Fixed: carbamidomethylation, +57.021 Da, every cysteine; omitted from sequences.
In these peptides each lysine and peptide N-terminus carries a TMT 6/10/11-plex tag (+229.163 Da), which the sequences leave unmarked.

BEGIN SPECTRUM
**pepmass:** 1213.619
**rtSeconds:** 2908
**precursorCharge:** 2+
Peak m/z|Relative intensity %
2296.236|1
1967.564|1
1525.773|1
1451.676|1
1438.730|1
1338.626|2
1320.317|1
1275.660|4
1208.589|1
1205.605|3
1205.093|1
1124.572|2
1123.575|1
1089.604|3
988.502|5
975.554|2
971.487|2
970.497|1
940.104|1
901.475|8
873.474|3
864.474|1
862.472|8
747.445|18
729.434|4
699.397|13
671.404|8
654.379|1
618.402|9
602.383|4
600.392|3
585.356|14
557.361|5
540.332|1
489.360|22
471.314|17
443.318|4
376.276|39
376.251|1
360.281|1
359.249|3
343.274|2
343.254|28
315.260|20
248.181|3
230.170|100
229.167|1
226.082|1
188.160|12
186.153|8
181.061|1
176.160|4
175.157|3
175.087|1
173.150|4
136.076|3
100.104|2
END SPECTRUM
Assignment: IQNNW[Oxidation]SYGENIDEELK, high
Modified residues: oxidation on W5
Elemental formula: C101[13C]8H166N24[15N]2O36
Backbone bonds with an ion: 15 of 15
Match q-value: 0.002
Measured neutral mass: 2425.223 Da
Order not fixed by the main ion series: none
What each peak is: 136.076: Imm-Y | 230.170: tag ion | 315.260: a1 | 343.254: b1 | 359.249: y1-NH3 | 376.276: y1 | 443.318: a2 | 471.314: b2 | 489.360: y2 | 557.361: a3 | 585.356: b3 | 600.392: y3-H2O | 618.402: y3 | 671.404: a4 | 699.397: b4 | 729.434: y4-H2O | 747.445: y4 | 862.472: y5 | 873.474: a5 | 901.475: b5 | 970.497: b6-H2O | 971.487: b6-NH3 | 975.554: y6 | 988.502: b6 | 1089.604: y7 | 1205.093: precursor-NH3²⁺ | 1208.589: b8 | 1275.660: y9 | 1438.730: y10 | 1451.676: b10

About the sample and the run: Taxonomy: Mus musculus. Recorded for this sample: strain: C57BL/6 background; material: tibialis anterior muscle; health: mixed: healthy and Duchenne muscular dystrophy models; time: 80 weeks of age; multiplexed genotypes: wild type, mdx, mdx52 (3 mice each); fraction: IEF fraction 25. Protein cleavage by trypsin. Fragment spectra were generated by HCD and measured on Q Exactive.